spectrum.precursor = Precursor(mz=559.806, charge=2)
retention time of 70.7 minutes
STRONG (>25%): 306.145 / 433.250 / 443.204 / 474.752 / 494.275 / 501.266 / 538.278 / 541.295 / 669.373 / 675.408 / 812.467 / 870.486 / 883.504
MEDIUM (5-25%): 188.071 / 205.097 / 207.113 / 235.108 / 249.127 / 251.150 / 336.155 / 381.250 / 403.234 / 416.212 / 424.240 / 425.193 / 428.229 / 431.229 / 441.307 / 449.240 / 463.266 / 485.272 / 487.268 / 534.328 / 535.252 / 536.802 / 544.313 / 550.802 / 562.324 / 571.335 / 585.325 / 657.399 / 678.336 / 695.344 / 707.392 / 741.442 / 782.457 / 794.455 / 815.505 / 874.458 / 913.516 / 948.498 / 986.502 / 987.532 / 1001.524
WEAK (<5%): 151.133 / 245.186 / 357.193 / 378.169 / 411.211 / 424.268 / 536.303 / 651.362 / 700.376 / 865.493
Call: GLPRFGIEMV (99%)
Chemical formula: C51H83N13O13S
Intensity explained: 29%
Bonds covered: 6 of 9
Protein's organism: Homo sapiens
Precursor neutral mass: 1117.597 Da
Order not shown by the fragments: G1-L2, P3-R4, G6-I7
Annotation:
* 474.75 = y8(2+)
* 501.27 = b9(2+)
* 870.49 = b8
* 741.44 = b7
* 948.50 = y8
* 550.80 = parent-H2O(2+)
* 249.13 = y2
* 1001.52 = b9
* 695.34 = y6
* 571.34 = b5
* 424.27 = b4
* 700.38 = int. PRFGIE
* 378.17 = y3
Probable co-eluting peptide: AYTLLLHTW [z=2] - y1 205.10, b2 235.11, y2 306.15, b3 336.16, y3 443.20, b4 449.24, b5 562.32, y5 669.37, b6 675.41, y6 782.46, b7 812.47, y7 883.50, b8 913.52

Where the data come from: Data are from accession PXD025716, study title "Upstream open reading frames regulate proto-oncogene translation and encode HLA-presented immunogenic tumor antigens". Sample: Homo sapiens. No protease was added before measurement. Ions fragmented via CID.